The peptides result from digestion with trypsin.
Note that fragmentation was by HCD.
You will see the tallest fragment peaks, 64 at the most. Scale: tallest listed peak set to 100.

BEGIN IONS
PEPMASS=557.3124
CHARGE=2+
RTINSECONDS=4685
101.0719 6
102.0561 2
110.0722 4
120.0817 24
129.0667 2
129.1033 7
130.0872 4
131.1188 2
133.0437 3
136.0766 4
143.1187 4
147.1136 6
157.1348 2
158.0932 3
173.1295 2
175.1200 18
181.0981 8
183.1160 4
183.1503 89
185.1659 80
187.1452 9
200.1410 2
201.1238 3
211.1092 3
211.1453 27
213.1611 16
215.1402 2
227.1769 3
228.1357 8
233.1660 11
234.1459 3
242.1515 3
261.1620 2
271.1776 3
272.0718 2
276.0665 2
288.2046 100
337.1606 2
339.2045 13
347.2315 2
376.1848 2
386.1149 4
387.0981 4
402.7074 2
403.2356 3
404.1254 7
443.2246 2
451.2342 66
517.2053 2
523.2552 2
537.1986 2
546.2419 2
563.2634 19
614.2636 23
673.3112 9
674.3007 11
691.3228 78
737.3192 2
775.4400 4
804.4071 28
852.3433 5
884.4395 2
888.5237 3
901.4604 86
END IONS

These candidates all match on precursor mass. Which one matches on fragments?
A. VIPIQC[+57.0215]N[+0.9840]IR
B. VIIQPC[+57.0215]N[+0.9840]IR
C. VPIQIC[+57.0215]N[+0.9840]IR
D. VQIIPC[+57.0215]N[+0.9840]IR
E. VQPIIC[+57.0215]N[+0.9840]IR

VIPIQC[+57.0215]N[+0.9840]IR, candidate A.

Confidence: 99%
Fragment matches:
| m/z | ion |
|---|---|
| 101.0719 | imm. Q |
| 133.0437 | imm. C(cam) |
| 158.0932 | y1-17 |
| 175.1200 | y1 |
| 183.1503 | internal IP-28 |
| 185.1659 | a2 |
| 211.1453 | internal IP |
| 213.1611 | b2 |
| 242.1515 | internal IQ |
| 271.1776 | y2-17 |
| 276.0665 | internal C[+57.0215]N[+0.9840] |
| 288.2046 | y2 |
| 339.2045 | internal PIQ |
| 402.7074 | y6(2+) |
| 403.2356 | y3 |
| 404.1254 | internal QC[+57.0215]N[+0.9840] |
| 451.2342 | y7(2+) |
| 546.2419 | y4-17 |
| 563.2634 | y4 |
| 614.2636 | internal PIQC[+57.0215]N[+0.9840] |
| 674.3007 | y5-17 |
| 691.3228 | y5 |
| 804.4071 | y6 |
| 884.4395 | y7-17 |
| 901.4604 | y7 |